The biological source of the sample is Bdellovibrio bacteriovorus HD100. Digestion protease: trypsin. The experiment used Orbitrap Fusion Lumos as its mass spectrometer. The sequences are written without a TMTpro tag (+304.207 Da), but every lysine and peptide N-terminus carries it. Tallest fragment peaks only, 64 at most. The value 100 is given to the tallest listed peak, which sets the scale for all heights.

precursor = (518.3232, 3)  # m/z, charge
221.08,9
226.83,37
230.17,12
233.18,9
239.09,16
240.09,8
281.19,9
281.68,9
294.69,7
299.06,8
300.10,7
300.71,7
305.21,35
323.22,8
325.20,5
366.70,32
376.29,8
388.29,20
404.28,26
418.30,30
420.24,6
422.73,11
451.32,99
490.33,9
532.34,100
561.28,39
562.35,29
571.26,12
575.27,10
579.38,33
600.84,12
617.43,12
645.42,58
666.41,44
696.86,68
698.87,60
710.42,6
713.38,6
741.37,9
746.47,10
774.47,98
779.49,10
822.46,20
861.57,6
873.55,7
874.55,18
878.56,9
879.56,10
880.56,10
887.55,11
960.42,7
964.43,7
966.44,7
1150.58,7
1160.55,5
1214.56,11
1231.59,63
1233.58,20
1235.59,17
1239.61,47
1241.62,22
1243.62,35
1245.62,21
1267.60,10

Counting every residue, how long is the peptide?
A total of 8 residues.

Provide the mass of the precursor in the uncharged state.
From (m/z − 1.00728) × 3 we get 1551.948 Da.

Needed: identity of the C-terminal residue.
K, that is, lysine.

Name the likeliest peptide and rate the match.
LNLELSQK, probability 90%; alternatively INLELSQK, probability 5%
The sequence fits with Ile and with Leu.

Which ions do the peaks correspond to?
y2-NH3++ = 281.68, cleaved tag = 305.21, y3-NH3++ = 325.20, b1+ = 418.30, y1+ = 451.32, b2+ = 532.34, y2-NH3+ = 562.35, y2+ = 579.38, a3+ = 617.43, b3+ = 645.42, y3+ = 666.41, a4+ = 746.47, b4+ = 774.47, y4+ = 779.49, b5+ = 887.55

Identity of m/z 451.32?
m/z 451.32 is due to y1+, that is, the last residue (K), charge 1+.